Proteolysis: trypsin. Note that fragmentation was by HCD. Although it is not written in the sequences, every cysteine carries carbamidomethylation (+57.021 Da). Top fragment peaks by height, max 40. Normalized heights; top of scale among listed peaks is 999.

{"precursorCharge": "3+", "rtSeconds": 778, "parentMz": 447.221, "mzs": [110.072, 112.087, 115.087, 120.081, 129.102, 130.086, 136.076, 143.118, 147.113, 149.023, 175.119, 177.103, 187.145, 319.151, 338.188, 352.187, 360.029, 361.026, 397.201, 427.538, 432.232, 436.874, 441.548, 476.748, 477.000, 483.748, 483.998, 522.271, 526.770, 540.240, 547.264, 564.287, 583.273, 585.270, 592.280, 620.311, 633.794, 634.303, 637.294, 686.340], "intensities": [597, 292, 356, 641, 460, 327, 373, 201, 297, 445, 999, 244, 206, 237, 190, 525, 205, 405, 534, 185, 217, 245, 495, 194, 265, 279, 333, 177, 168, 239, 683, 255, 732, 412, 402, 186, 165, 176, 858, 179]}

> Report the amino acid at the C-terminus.
R (arginine).

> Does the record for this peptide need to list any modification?
Yes. The peptide carries the following: methylation on R1.

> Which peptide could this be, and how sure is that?
R(me)GGFDRPSYDR (confident)

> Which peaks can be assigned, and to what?
| m/z | ion |
|---|---|
| 175.119 | y1 |
| 540.240 | y4 |
| 637.294 | y5 |
| 319.151 | y5++ |
| 397.201 | y6++ |
| 585.270 | y10++ |
| 432.232 | b4 |
| 547.264 | b5 |
| 352.187 | b6++ |
| 583.273 | b10++ |
| 686.340 | b6-NH3 |
| 441.548 | precursor-NH3+++ |
| 112.087 | immonium R-NH3 |
| 120.081 | immonium F |
| 136.076 | immonium Y |

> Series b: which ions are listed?
b4, b5, b6 and b10.